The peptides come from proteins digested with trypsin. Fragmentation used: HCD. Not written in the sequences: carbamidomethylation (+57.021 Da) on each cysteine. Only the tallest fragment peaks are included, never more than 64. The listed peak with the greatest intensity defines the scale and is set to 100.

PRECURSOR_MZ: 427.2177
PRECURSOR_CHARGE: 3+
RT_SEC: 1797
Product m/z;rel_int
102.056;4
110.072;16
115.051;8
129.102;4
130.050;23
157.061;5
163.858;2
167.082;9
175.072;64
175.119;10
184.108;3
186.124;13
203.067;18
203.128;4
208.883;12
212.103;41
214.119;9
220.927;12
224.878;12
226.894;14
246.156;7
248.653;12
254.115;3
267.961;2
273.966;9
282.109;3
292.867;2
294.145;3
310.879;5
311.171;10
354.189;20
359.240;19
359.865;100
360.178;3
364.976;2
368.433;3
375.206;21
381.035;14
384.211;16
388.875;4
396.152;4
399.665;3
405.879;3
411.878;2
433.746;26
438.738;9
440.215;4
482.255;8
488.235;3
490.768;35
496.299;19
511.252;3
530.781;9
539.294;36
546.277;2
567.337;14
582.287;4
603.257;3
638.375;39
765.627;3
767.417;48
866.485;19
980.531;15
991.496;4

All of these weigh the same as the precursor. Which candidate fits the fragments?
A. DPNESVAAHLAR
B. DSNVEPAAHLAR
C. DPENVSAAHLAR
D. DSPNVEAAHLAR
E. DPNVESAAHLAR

Choice D, DSPNVEAAHLAR. Counting the matched b and y ions gives 7 for A, 9 for B, 7 for C, 15 for D and 7 for E.

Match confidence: very strong
Matched peaks: 102.06 immonium E; 110.07 immonium H; 175.07 a2; 175.12 y1; 184.11 internal PN-CO; 186.12 internal NV-CO; 203.07 b2; 212.10 internal PN; 214.12 internal NV; 246.16 y2; 248.65 y4++; 282.11 b3-H2O; 311.17 internal PNV; 359.24 y3; 359.87 y10+++; 375.21 y7-H2O++; 384.21 y7++; 388.88 y11+++; 396.15 b4-H2O; 433.75 y8++; 440.22 internal PNVE; 482.26 y9-NH3++; 490.77 y9++; 496.30 y4; 511.25 internal PNVEA; 530.78 y10-NH3++; 539.29 y10++; 567.34 y5; 582.29 internal PNVEAA; 638.38 y6; 767.42 y7; 866.49 y8; 980.53 y9